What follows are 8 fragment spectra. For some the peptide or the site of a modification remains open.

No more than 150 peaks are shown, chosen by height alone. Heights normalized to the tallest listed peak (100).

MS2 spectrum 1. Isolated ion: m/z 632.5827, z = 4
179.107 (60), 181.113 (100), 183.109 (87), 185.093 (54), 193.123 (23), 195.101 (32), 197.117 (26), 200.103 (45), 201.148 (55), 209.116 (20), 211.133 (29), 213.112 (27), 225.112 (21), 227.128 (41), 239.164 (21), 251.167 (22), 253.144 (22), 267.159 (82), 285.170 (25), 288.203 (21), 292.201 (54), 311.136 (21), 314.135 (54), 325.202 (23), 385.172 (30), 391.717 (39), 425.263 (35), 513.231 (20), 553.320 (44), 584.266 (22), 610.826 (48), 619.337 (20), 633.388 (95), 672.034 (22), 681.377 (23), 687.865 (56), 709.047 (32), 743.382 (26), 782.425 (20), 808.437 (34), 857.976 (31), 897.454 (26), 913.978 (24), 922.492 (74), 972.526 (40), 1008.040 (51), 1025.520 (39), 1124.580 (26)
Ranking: {"SPEAQAVEVLQHLVQDTQQHIR at M+1": "high, 99%"}
Elemental formula: C108H176N34O36; Bonds covered: 18 of 21
Annotation:
mz,ion
185.09,b2
200.10,int(AQ)
288.20,y2
314.14,b3
385.17,b4
391.72,y6++
425.26,y3
513.23,b5
553.32,y4
584.27,b6
610.83,y10-NH3++
619.34,y10++
672.03,y17+++
681.38,y5
687.87,y11++
743.38,y12-NH3++
782.43,y6
808.44,y13++
857.98,y14++
897.45,y7
913.98,y15-NH3++
922.49,y15++
1025.52,y8
1124.58,y9

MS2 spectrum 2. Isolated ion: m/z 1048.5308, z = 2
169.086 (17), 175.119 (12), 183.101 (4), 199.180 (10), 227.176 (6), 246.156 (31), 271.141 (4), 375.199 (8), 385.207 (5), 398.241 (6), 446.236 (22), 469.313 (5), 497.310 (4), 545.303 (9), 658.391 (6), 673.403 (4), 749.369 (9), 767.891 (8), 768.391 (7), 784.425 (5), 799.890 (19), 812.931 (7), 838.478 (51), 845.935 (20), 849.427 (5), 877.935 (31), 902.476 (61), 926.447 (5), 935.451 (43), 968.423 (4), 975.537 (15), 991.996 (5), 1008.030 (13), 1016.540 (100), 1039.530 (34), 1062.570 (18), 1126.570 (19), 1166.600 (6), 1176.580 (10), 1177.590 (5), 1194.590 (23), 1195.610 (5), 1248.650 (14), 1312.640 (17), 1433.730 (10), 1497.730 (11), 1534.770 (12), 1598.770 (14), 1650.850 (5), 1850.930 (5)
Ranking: {"LLN[Deamidated]GVTGQWSHPM[Oxidation]LVAEAR": "fairly high, 95%"}
Elemental formula: C92H146N26O28S; Bonds covered: 16 of 18
Annotation:
mz,ion
175.12,y1
199.18,a2
227.18,b2
246.16,y2
375.20,y3
385.21,int(LN[Deamidated]GV)
446.24,y4
545.30,y5
658.39,y6
749.37,y13++
767.89,y14-CH4SO++
768.39,y14-CH4SO++ iso1
784.43,b8
799.89,y14++
838.48,y8-CH4SO
845.94,y16-CH4SO++
849.43,y15++
877.94,y16++
902.48,y8
926.45,y17-H2O++
935.45,y17++
975.54,y9-CH4SO
992.00,y18++
1016.54,precursor-CH4SO++
1039.53,y9
1062.57,y10-CH4SO
1126.57,y10
1166.60,a11
1176.58,b11-H2O
1177.59,b11-H2O iso1
1194.59,b11
1248.65,y11-CH4SO
1312.64,y11
1433.73,y13-CH4SO
1497.73,y13
1534.77,y14-CH4SO
1598.77,y14
1650.85,b15
1850.93,b17

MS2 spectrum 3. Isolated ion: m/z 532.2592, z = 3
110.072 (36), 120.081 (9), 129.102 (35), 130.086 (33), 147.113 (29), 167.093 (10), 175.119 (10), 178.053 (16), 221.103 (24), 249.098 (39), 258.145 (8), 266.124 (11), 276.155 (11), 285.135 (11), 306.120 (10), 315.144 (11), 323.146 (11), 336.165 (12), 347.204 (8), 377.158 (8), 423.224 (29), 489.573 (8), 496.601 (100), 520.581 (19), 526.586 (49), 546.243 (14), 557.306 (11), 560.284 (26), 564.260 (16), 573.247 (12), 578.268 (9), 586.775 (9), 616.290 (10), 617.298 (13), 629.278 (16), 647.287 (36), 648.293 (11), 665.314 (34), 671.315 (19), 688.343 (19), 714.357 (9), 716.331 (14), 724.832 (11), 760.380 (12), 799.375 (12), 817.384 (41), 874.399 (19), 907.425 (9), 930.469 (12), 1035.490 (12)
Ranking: no confident match

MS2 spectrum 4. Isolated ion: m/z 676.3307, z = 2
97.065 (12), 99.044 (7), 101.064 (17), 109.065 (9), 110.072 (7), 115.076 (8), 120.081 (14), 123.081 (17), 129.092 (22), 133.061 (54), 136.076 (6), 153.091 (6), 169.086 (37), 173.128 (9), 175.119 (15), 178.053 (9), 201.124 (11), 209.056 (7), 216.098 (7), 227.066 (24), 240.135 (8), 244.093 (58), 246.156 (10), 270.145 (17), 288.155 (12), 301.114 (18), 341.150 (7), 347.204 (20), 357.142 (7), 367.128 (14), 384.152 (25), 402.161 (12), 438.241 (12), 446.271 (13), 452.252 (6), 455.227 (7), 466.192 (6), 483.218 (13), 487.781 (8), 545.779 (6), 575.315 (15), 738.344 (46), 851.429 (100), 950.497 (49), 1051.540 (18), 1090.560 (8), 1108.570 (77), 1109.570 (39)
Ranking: {"DQGTVIM[Dioxidation]EVTAR": "fairly high, 90%"}
Elemental formula: C54H94N16O22S; Bonds covered: 10 of 11
Annotation:
mz,ion
173.13,int(TV-CO)
175.12,y1
201.12,int(TV)
216.10,a2
227.07,b2-NH3
244.09,b2
246.16,y2
301.11,b3
347.20,y3
384.15,b4-H2O
402.16,b4
446.27,y4
483.22,b5-H2O
545.78,y10-H2O++
575.32,y5
738.34,y6
851.43,y7
950.50,y8
1051.54,y9
1090.56,y10-H2O
1108.57,y10
1109.57,y10 iso1

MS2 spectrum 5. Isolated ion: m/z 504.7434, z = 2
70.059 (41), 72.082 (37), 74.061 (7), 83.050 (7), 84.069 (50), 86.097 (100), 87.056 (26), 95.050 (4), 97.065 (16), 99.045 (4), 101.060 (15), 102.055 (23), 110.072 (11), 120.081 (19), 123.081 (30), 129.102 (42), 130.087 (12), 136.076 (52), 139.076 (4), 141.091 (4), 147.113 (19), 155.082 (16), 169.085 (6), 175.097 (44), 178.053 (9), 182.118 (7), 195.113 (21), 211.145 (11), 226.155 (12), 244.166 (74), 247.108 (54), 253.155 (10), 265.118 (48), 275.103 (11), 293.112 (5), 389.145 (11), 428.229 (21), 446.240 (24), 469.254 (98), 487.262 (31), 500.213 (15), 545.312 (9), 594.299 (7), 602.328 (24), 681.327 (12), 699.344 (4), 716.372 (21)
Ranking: {"EYNGVW[Oxidation]PK": "medium, 75%"}
Annotation:
mz,ion
72.08,Imm-V
87.06,Imm-N
102.06,a1
129.10,y1-H2O
130.09,y1-NH3
136.08,Imm-Y
147.11,y1
226.16,y2-H2O
244.17,y2
265.12,a2
275.10,b2-H2O
293.11,b2
389.15,b3-H2O
428.23,y3-H2O
446.24,y3
545.31,y4
602.33,y5
699.34,y6-NH3
716.37,y6

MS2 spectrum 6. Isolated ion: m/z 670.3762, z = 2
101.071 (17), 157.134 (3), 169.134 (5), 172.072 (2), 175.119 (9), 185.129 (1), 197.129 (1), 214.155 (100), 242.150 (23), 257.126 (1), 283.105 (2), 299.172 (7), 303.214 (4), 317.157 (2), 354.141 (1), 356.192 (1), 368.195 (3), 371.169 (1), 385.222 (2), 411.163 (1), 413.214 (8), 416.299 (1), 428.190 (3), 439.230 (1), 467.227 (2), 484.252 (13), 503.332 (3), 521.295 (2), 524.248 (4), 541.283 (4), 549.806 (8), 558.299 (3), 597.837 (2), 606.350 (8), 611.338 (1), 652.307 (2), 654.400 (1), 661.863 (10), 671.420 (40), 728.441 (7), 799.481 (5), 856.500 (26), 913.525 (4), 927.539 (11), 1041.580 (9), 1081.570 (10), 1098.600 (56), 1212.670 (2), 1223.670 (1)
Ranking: {"[Carbamidomethyl]-AIGNAGQPASIKR": "low, 60%"}
Annotation:
mz,ion
101.07,a1
172.07,int(GN)
175.12,y1
214.16,a2
242.15,b2
257.13,int(AGQ)
299.17,b3
303.21,y2
356.19,int(IGNA)
371.17,int(NAGQ)
385.22,a4
413.21,b4
416.30,y3
467.23,b5-NH3
484.25,b5
503.33,y4
521.30,y10++
524.25,b6-NH3
549.81,y11++
597.84,y12-NH3++
606.35,y12++
652.31,b7-NH3
654.40,y6-NH3
661.86,precursor-NH3++
799.48,y7
856.50,y8
927.54,y9
1041.58,y10
1081.57,y11-NH3
1098.60,y11

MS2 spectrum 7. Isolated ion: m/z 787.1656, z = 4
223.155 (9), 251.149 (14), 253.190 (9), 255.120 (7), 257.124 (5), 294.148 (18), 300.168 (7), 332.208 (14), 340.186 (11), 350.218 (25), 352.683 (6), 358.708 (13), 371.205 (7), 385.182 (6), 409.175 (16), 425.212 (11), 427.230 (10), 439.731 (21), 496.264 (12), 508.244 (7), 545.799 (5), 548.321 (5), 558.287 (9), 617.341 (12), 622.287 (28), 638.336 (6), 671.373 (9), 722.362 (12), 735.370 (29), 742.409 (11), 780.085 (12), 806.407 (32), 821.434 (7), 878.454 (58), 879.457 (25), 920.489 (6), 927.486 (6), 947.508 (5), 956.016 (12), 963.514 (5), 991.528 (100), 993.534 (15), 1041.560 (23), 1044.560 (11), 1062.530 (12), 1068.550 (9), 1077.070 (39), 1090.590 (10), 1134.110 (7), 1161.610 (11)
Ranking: {"HIIPTC[Carbamidomethyl]VGLPLEIATHSAAVATTALN[Deamidated]VDMK at M+1": "very low, 35%", "HIIPTC[Carbamidomethyl]VGLPLEIATHSAAVATTALNVDMK at M+2": "very low, 20%"}
Either deamidation, or the instrument picked a heavier isotope.
Annotation (best match):
mz,ion
223.16,a2
251.15,b2
340.19,int(PLE)
352.68,b6-H2O++
439.73,b8++
496.26,b9++
722.36,b6
821.43,b7
878.45,b8
879.46,b8 iso1
920.49,b17++
956.02,b18++
991.53,b9
1068.55,y21-H2O++
1134.11,y22++

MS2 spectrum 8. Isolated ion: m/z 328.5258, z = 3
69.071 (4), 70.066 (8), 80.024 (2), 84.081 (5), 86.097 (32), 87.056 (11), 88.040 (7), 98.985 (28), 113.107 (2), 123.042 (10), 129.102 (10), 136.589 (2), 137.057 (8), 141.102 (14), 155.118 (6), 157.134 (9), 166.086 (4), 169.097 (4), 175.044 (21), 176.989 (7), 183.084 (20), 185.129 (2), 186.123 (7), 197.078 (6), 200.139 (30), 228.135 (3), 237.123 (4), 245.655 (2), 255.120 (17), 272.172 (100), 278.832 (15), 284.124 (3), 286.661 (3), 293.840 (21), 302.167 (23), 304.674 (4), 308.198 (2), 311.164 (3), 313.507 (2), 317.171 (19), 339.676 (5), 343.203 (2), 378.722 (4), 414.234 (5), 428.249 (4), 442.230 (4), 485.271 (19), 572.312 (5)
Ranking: {"NIAIK[Carbamidomethyl]DPR": "very low, 35%", "NIAIKD[Carbamidomethyl]PR": "very low, 5%"}
These differ only in where the modification sits.
Annotation (best match):
mz,ion
70.07,Imm-P
86.10,Imm-L/I
87.06,a1
88.04,Imm-D
136.59,y2++
200.14,a2
228.14,b2
272.17,y2
286.66,y4++
343.20,y5++
378.72,y6++
414.23,int(IK[Carbamidomethyl]D)
485.27,int(AIK[Carbamidomethyl]D)
572.31,y4

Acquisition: The sample material stems from Xenopus laevis. Digestion enzyme: trypsin. Spectra from Q Exactive.